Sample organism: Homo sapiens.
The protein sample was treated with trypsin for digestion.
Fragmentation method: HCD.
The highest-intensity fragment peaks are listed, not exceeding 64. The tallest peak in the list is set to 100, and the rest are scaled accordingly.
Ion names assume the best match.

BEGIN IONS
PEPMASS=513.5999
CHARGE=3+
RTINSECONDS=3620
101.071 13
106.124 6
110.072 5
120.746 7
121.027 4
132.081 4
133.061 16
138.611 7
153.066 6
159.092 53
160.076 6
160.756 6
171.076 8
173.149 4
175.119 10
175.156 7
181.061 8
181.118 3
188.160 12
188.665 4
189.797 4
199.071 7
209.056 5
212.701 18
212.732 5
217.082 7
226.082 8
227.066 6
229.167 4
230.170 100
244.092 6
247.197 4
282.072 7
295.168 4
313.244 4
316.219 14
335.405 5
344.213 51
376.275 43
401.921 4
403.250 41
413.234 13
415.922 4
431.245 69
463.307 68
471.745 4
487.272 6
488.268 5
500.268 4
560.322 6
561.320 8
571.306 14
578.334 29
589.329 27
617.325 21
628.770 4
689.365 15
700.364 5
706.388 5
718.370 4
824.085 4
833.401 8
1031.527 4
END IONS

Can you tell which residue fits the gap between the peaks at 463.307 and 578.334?
The spacing comes out at 115.027. That corresponds to aspartate (D), residue mass 115.027.

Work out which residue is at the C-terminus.
Residue: lysine (K).

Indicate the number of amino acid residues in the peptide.
The peptide is 9 residues long.

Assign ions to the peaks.
y_1 (376.275); y_2 (463.307); y_3 (578.334); y_4 (706.388); b_1 (344.213); b_2 (431.245); b_3 (617.325); b_4 (718.370); b_5 (833.401); y_3-H2O (560.322); y_4-NH3 (689.365); b_2-H2O (413.234); b_4-H2O (700.364); a_1 (316.219); a_2 (403.250); a_3 (589.329); internal TD-H2O (199.071); internal TD (217.082); internal DQ (244.092); imm(Q) (101.071); imm(W) (159.092); tag ion (230.170)

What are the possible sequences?
1. [+229.1629]-NSWTDQDSK[+229.1629], probability 99%

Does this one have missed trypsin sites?
No, none.